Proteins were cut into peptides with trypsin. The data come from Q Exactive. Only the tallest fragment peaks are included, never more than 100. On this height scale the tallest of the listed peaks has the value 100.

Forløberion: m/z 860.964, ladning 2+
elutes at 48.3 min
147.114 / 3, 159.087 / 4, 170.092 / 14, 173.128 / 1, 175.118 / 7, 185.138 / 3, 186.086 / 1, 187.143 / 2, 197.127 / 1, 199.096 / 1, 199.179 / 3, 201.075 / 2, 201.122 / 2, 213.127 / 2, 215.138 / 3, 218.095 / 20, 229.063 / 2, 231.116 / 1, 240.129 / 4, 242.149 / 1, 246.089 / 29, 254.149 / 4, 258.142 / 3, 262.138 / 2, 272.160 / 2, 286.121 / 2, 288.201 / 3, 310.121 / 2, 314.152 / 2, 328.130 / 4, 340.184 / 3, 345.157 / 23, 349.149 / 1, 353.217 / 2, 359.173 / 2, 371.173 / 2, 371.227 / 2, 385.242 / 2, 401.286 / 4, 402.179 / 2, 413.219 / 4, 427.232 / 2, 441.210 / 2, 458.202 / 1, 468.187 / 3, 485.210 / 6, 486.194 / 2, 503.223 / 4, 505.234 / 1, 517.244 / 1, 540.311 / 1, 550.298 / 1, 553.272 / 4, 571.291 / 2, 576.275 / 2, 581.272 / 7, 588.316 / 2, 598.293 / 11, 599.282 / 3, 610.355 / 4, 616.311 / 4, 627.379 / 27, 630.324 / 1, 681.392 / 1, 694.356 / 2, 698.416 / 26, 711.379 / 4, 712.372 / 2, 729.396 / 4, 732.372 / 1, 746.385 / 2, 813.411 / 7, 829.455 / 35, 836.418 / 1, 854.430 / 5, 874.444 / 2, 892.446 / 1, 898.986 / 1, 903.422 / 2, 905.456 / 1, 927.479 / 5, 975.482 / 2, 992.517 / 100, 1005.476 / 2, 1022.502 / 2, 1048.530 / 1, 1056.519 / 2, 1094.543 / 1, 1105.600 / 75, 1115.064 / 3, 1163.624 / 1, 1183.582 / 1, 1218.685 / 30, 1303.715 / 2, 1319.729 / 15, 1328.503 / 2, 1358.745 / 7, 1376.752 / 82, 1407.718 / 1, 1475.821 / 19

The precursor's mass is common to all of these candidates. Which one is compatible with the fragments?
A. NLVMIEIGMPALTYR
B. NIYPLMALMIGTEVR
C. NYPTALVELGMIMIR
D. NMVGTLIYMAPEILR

(D)

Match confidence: very likely
Annotated peaks:
- y_1, 175.118
- y_2, 288.201
- y_3, 401.286
- y_5, 627.379
- y_6, 698.416
- y_7, 829.455
- y_8, 992.517
- y_9, 1105.600
- y_10, 1218.685
- y_11, 1319.729
- y_12, 1376.752
- y_13, 1475.821
- b_2, 246.089
- b_3, 345.157
- b_4, 402.179
- b_5, 503.223
- b_6, 616.311
- b_7, 729.396
- b_8, 892.446
- y_5-17, 610.355
- y_6-17, 681.392
- y_8-17, 975.482
- y_12-18, 1358.745
- b_2-17, 229.063
- b_3-17, 328.130
- b_5-18, 485.210
- b_5-17, 486.194
- b_6-18, 598.293
- b_6-17, 599.282
- b_7-18, 711.379
- b_7-17, 712.372
- b_8-18, 874.444
- b_9-18, 1005.476
- a_2, 218.095
- a_6, 588.316
- internal TL-28, 187.143
- internal TL-18, 197.127
- internal TL, 215.138
- internal MV, 231.116
- internal GTL-18, 254.149
- internal VGT, 258.142
- internal GTL, 272.160
- internal PEI, 340.184
- internal VGTL, 371.227
- internal GTLI, 385.242